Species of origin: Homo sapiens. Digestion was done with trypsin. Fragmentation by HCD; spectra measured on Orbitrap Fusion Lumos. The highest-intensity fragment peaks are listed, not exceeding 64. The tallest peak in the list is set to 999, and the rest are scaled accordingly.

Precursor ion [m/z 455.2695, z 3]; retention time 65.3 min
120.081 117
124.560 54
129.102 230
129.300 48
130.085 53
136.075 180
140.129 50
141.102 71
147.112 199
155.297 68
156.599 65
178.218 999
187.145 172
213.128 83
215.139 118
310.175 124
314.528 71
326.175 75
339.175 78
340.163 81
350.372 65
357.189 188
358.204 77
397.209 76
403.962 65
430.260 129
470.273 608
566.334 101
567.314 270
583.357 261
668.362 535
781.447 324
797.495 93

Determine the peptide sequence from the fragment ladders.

The precursor appears at m/z 455.2695 with charge 3+; its neutral mass is 1362.787 Da.

y ladder, starting at 19.018 for water plus a proton, read from the C-terminus:
y1 147.112: +128.094 = K
y2 310.175: +163.063 = Y
y3 397.209: +87.034 = S
y5 567.314: +170.105 = maybe A + V, or G + L/I; order not shown
y6 668.362: +101.048 = T
y7 781.447: +113.085 = L/I
Remainder from the last y ion to MH+: 582.35 = an unread stretch

b ladder as read from the N-terminus, with a proton (1.007) as the base:
b ion 357.189: +356.182 = an unread stretch
b ion 470.273: +113.084 = L/I
b ion 583.357: +113.084 = L/I
b ion 797.495: +214.138 = maybe L/I + T; order not shown

Sequence with mass gaps: [gap 356.182]LLLT[gap 170.105]SYK. Each L may be isoleucine.

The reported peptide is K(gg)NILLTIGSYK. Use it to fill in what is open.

K(gg)N weighs 356.181, for the gap of 356.182.
IG weighs 170.106, for the gap of 170.105.
Calculated mass 1362.787 Da; observed 1362.787 Da.

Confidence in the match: 99%
Peak identities: y1 147.11, y2 310.18, y3 397.21, y5 567.31, y6 668.36, y7 781.45, b2 357.19, b3 470.27, b4 583.36, b6 797.50, y1-18 129.10, y1-17 130.09, y6-17(2+) 326.18, b2-18 339.18, b2-17 340.16, b4-17 566.33, int. LT-28 187.15, int. LT 215.14, imm. Y 136.08